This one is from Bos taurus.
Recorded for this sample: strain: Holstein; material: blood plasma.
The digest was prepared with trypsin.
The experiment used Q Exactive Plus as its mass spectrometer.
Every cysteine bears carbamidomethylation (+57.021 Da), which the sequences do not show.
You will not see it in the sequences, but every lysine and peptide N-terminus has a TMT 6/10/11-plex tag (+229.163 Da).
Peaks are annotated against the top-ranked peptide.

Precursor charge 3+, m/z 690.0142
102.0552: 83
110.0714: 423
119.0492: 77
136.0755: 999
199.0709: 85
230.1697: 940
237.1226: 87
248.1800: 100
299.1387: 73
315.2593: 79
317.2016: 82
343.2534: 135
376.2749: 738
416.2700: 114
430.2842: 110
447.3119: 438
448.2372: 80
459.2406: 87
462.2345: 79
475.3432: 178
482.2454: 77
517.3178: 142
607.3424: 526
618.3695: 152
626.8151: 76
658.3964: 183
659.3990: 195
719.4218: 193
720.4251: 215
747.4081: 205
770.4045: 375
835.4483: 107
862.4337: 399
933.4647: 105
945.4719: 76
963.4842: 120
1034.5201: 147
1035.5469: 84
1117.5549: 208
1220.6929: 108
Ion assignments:
- 136.0755: imm(Y)
- 230.1697: whole tag
- 376.2749: y1
- 607.3424: y3
- 447.3119: y2
- 862.4337: b6
- 770.4045: y4
- 1117.5549: b9-H2O
- 747.4081: b5
- 618.3695: b4
- 1034.5201: b8
- 517.3178: b3
- 963.4842: b7
- 416.2700: b2
- 430.2842: y2-NH3
- 933.4647: y5
- 102.0552: imm(E)
- 317.2016: b1
- 945.4719: b7-H2O
Peptide: SVTTEDTATYYCAK
Reliability: 0.99
Runners-up: none
Mass error: -1.4 ppm
Bond coverage: 13 of 13
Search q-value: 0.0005
Neutral mass: 2067.021 Da
Termini: one end was not made by the enzyme